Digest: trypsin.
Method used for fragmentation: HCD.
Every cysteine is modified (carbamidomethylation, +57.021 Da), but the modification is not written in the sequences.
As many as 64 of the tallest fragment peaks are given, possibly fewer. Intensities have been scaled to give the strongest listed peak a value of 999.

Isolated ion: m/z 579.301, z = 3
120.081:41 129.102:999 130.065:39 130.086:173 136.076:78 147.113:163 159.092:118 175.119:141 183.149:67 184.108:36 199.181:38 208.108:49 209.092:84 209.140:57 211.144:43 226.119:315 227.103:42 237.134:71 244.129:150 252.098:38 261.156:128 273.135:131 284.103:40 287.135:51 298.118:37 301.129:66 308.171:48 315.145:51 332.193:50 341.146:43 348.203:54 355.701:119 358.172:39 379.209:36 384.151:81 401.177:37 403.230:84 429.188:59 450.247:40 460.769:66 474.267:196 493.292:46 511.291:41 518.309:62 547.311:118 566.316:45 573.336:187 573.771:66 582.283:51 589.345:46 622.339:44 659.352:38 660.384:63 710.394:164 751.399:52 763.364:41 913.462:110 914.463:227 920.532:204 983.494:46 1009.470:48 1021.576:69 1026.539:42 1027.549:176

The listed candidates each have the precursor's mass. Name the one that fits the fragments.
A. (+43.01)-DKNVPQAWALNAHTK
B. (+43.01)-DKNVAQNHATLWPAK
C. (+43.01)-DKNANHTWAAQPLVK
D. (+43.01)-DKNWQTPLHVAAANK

Answer: D

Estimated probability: 99%
Peak assignments: y1 = 147.113, y2 = 261.156, y3 = 332.193, y4 = 403.230, y5 = 474.267, y6 = 573.336, y7 = 710.394, y7++ = 355.701, y9 = 920.532, y9++ = 460.769, y10 = 1021.576, y10++ = 511.291, b2 = 287.135, b3 = 401.177, b9++ = 582.283, y1-H2O = 129.102, y1-NH3 = 130.086, y2-NH3 = 244.129, y11-H2O++ = 566.316, y12-H2O++ = 659.352, b3-NH3 = 384.151, b8-NH3 = 1009.470, b9-NH3++ = 573.771, internal HVA = 308.171, internal PLH = 348.203, internal HVAA = 379.209, internal NWQ = 429.188, internal PLHVA = 518.309, internal PLHVAA = 589.345, immonium W = 159.092